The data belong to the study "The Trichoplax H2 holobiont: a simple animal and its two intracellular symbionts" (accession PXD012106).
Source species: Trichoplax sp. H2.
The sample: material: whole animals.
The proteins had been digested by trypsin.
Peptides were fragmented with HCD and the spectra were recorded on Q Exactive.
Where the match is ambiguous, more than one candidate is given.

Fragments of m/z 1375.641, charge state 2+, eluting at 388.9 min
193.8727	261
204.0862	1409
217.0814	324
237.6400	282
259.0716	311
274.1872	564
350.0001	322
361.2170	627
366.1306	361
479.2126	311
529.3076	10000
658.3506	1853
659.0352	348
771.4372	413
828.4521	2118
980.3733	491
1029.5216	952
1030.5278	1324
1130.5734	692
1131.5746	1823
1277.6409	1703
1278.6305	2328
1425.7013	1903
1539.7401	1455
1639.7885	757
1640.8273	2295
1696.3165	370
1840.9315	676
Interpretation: ISYDTDTDSLTNFFTSNGLEPASVR
Match probability: 90%
PTMs: none | Elemental formula: C119H180N30O45 | Intensity explained: 57% | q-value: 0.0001 | Precursor neutral mass: 2749.267 Da | Order taken from the database: I1-D4, T5-L10, T11-F13, S16-N17, P21-A22, V24-R25
Annotated peaks:
ion	m/z
internal DT	217.0814
y2	274.1872
y3	361.2170
b4	479.2126
y5	529.3076
y6	658.3506
y7	771.4372
y8	828.4521
b9-H2O	980.3733
y10	1029.5216
y11	1130.5734
y12	1277.6409
y15	1639.7885